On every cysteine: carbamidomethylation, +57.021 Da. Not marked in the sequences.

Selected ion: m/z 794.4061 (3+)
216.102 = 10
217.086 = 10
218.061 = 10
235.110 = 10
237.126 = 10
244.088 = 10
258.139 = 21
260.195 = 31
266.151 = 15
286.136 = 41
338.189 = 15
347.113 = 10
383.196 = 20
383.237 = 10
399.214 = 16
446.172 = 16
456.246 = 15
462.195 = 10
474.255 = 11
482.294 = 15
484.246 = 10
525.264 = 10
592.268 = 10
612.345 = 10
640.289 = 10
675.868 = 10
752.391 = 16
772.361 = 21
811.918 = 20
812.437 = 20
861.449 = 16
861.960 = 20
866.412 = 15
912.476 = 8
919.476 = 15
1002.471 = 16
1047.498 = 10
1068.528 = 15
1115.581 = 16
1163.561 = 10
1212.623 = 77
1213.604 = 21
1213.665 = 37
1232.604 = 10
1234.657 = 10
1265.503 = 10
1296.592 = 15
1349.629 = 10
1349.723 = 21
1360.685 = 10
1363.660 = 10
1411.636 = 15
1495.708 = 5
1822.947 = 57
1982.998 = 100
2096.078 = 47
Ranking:
1. GEVICTVTTAHPLDEANLAELK, 90%
Molecular formula: C102H169N27O36S
Calculated mass: 2380.1944 Da
Error: +0.9 ppm
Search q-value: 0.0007
From protein: Oligomycin sensitivity conferral protein (ATPO, C1BEU0)
Species: Oncorhynchus mykiss
Residues whose order the peaks leave open: G1-V3, T8-A10, L13-E20, L21-K22
Fragment assignments:
258.139 → a3
260.195 → y2
286.136 → b3
399.214 → b4
640.289 → internal PLDEAN
752.391 → y14-H2O++
811.918 → y15++
861.449 → y16++
1115.581 → y10
1212.623 → y11
1349.723 → y12
1822.947 → y17
1982.998 → y18
2096.078 → y19

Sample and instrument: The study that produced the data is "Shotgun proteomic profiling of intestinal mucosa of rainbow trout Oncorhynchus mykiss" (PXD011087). Species: Oncorhynchus mykiss. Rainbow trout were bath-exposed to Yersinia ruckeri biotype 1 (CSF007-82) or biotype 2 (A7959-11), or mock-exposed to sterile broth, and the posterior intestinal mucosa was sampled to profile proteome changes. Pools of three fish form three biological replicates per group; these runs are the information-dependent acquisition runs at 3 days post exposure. Conditions of this sample: material: posterior intestinal mucosa; treatment: mock exposure (sterile tryptic soya broth); time: 3 days post exposure; extract: FASP tryptic digest. Digestion enzyme: trypsin. Source instrument: TripleTOF 5600.